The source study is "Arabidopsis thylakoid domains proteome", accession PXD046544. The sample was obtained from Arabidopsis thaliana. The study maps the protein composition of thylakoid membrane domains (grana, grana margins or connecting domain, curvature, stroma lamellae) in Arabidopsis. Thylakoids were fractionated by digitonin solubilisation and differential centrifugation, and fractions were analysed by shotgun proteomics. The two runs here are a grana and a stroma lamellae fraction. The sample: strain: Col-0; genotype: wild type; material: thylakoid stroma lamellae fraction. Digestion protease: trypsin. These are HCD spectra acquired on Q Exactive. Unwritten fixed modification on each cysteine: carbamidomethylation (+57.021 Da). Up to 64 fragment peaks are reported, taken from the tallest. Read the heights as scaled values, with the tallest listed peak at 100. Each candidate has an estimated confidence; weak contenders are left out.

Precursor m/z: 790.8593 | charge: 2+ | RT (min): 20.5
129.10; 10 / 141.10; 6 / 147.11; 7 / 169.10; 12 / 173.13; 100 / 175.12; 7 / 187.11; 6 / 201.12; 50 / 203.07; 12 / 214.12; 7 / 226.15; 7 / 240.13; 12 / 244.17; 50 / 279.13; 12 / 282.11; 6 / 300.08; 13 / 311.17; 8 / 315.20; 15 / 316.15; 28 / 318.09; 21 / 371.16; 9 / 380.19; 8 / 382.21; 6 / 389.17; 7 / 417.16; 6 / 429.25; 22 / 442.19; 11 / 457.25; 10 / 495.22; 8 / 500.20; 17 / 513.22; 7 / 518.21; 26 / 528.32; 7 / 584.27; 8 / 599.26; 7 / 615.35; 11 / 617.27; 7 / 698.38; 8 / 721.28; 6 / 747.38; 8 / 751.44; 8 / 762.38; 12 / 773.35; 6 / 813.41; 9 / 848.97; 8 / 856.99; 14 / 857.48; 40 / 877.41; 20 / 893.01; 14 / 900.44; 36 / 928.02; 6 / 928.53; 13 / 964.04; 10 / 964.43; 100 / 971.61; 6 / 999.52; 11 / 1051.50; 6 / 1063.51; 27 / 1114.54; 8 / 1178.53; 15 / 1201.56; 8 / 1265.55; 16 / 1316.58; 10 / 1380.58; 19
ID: SLDSDVSDM(ox)SVNAPK (0.99)
Mods: oxidation on M9 | Molecular formula: C63H105N17O28S | Monoisotopic mass: 1579.7036 Da | Precursor mass error: +0.3 ppm | Cleavages seen: 13 of 14 | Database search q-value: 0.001 | Order taken from the database: S1-L2
Assigned peaks: 129.10 y1-18, 141.10 int. AP-28, 147.11 y1, 169.10 int. AP, 173.13 a2, 187.11 int. VS, 201.12 b2, 203.07 int. DS, 214.12 int. VN, 226.15 y2-18, 244.17 y2, 300.08 int. DSD-18, 315.20 y3, 316.15 b3, 318.09 int. DSD, 382.21 int. VNAP, 389.17 int. SDVS, 417.16 int. DSDV, 429.25 y4, 500.20 b5-18, 518.21 b5, 528.32 y5, 599.26 b6-18, 615.35 y6, 617.27 b6, 762.38 y7, 813.41 y8-64, 877.41 y8, 900.44 y9-64, 964.43 y9, 1063.51 y10, 1114.54 y11-64, 1178.53 y11, 1265.55 y12, 1380.58 y13